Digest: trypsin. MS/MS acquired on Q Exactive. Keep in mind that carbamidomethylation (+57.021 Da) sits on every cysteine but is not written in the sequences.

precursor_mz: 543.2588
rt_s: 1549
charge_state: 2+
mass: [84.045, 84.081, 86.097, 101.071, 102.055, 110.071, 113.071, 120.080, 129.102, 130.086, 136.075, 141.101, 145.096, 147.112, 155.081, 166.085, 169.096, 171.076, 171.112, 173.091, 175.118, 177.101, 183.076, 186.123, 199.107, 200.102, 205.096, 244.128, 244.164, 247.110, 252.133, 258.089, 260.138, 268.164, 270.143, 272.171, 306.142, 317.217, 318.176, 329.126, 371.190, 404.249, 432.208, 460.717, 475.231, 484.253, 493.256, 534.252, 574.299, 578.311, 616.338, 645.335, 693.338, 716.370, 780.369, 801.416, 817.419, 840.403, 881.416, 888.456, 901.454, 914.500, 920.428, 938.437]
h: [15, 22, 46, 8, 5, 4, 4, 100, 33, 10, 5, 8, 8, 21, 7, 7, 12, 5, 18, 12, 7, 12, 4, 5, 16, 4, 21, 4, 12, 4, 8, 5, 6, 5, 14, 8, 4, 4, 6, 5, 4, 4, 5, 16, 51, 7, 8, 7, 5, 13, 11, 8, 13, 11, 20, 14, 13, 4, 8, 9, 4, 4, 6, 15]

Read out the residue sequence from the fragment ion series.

The precursor appears at m/z 543.2588 with charge 2+; its neutral mass is 1084.503 Da.

y ladder, starting at 19.018 for water plus a proton, read from the C-terminus:
y1 147.112: +128.094 = K
y3 317.217: +170.105 = perhaps A + V, or G + L/I (order unknown)
y4 404.249: +87.032 = S
y6 578.311: +174.062 = a mass that would fit S + S
y7 693.338: +115.027 = D
y8 780.369: +87.031 = S
y9 881.416: +101.047 = T
y10 938.437: +57.021 = G
Spacing between the final y ion and MH+: 147.07 = F

The b series goes from the N-terminus, and its starting value is a proton (1.007):
b2 205.096: +204.089 = perhaps F + G (order unknown)
b3 306.142: +101.046 = T

Combined: FGTSD{174.062}S{170.105}K. These steps give only the mass of each gap.

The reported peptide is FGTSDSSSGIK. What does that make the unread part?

SS accounts for the 174.062 gap (calc. 174.064).
GI accounts for the 170.105 gap (calc. 170.106).
Total: 1084.504 Da calculated, 1084.503 Da from the precursor.

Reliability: 0.99
Fragment matches:
120.08,imm. F
86.10,imm. L/I
129.10,y_1-H2O
84.08,imm. K-NH3
205.10,b_2
147.11,y_1
780.37,y_8
171.11,int(GI)
460.72,y_10-H2O²⁺
938.44,y_10
578.31,y_6
693.34,y_7
177.10,a_2
130.09,y_1-NH3
881.42,y_9
534.25,precursor-H2O²⁺
920.43,y_10-H2O
432.21,y_9-H2O²⁺
404.25,y_4
306.14,b_3
317.22,y_3
Likely interfering peptide: TPATAAVPCAK [z=2] - b_2 199.11, b_3 270.14, b_4 371.19, y_4 475.23, y_5 574.30, y_6 645.34, y_7 716.37, y_8 817.42, y_9 888.46